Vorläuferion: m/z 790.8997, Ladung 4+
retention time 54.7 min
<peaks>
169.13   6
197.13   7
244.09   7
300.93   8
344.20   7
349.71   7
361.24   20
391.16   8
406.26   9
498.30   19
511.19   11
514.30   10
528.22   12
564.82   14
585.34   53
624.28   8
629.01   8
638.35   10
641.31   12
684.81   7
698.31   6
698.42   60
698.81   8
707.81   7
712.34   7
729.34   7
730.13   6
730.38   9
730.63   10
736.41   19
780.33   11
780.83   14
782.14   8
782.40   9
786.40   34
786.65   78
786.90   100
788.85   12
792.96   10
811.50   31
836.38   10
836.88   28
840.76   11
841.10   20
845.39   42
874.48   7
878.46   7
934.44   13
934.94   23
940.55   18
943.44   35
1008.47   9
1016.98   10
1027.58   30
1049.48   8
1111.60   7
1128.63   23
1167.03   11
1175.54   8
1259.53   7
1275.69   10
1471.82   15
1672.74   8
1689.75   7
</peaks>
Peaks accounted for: 361.24 -> y2 +K(+86.04)K; 498.30 -> y3 +H; 585.34 -> y4 +S; 698.42 -> y5 +L; 349.71 -> y5++; 811.50 -> y6 +I; 406.26 -> y6++; 940.55 -> y7 +E; 1027.58 -> y8 +S; 514.30 -> y8++; 1128.63 -> y9 +T; 564.82 -> y9++; 1275.69 -> y10 +F; 638.35 -> y10++; 1471.82 -> y12 +PV; 736.41 -> y12++; 792.96 -> y13++ +I; 874.48 -> y14++ +Y; 629.01 -> y15+++ +H; 840.76 -> y22+++; 878.46 -> y23+++ +I; 730.13 -> y25++++ +FH; 244.09 -> b2 +QD; 391.16 -> b3 +F; 528.22 -> b4 +H; 641.31 -> b5 +I; 712.34 -> b6 +A; 788.85 -> b14++; 1689.75 -> b15 +I; 845.39 -> b15++; 943.44 -> b17++ +PV; 1016.98 -> b18++ +F; 1175.54 -> b21++ +TSE; 1111.60 -> y9-NH3; 511.19 -> b4-NH3; 624.28 -> b5-NH3; 1259.53 -> b12-NH3; 698.31 -> b13-H2O++; 698.81 -> b13-NH3++; 780.33 -> b14-NH3++; 1672.74 -> b15-NH3; 836.38 -> b15-H2O++; 836.88 -> b15-NH3++; 934.44 -> b17-H2O++; 934.94 -> b17-NH3++; 1008.47 -> b18-NH3++; 1167.03 -> b21-NH3++; 786.40 -> prec-H2O++++; 786.65 -> prec-NH3++++; 169.13 -> int. PV-CO; 197.13 -> int. PV; 344.20 -> int. PVF; 730.38 -> y25++++ isotope; 730.63 -> y25++++ 2nd isotope; 780.83 -> b14-NH3++ isotope; 786.90 -> prec-NH3++++ isotope; 841.10 -> y22+++ isotope
Candidate sequences: {"QDFHIAGESYAGHYIPVFTSEILSHK(+86.04)K": "90%"}
Modifications: hydroxyisobutyrylation on K26
Molecular formula: C146H214N36O43
Cleavages seen: 18 of 26
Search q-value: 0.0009

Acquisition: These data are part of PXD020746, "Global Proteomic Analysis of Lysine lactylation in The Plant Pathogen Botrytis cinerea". Enzymatic digestion was performed using trypsin. The peptide ions were fragmented by HCD; the mass spectrometer was Q Exactive HF.